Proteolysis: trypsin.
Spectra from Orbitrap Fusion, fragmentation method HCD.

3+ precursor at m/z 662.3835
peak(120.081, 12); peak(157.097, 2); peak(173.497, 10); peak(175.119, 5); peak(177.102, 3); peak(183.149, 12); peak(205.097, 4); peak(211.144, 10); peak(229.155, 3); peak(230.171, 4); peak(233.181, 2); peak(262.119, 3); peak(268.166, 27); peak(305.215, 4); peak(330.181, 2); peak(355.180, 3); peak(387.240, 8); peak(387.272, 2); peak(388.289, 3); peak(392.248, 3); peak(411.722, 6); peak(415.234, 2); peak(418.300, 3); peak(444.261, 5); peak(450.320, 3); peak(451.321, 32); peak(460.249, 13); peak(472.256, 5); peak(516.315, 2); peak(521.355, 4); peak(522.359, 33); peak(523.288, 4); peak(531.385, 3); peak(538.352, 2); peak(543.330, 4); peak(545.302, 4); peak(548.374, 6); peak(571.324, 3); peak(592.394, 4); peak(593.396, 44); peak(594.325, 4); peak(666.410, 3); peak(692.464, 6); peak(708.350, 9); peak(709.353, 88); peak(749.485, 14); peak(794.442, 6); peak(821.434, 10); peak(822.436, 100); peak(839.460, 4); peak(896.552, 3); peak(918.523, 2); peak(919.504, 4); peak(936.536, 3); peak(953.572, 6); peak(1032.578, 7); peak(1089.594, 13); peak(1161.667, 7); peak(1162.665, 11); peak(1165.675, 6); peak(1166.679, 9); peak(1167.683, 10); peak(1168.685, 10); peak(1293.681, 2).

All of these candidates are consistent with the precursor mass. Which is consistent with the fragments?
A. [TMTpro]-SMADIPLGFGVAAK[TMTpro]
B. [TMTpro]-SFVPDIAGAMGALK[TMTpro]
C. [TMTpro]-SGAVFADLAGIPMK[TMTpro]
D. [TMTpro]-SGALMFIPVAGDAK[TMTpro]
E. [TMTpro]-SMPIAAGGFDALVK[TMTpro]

A ([TMTpro]-SMADIPLGFGVAAK[TMTpro]). b and y ions matched in the spectrum: 15 for A, 5 for B, 2 for C, 3 for D and 3 for E.

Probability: 0.99
Ions assigned: y(1)+ (451.321), y(2)+ (522.359), y(3)+ (593.396), y(4)+ (692.464), y(5)+ (749.485), y(6)+ (896.552), y(7)+ (953.572), b(1)+ (392.248), b(2)+ (523.288), b(3)+ (594.325), b(4)+ (709.353), b(5)+ (822.436), b(7)+ (1032.578), b(8)+ (1089.594), b(10)+ (1293.681), a(5)+ (794.442), internal GV (157.097), internal GF-CO (177.102), internal IP-CO (183.149), internal GF (205.097), internal IP (211.144), internal GFG (262.119), internal PLG (268.166), internal PLGF (415.234), internal PLGFG (472.256), internal PLGFGV (571.324), imm(F) (120.081), intact tag (305.215)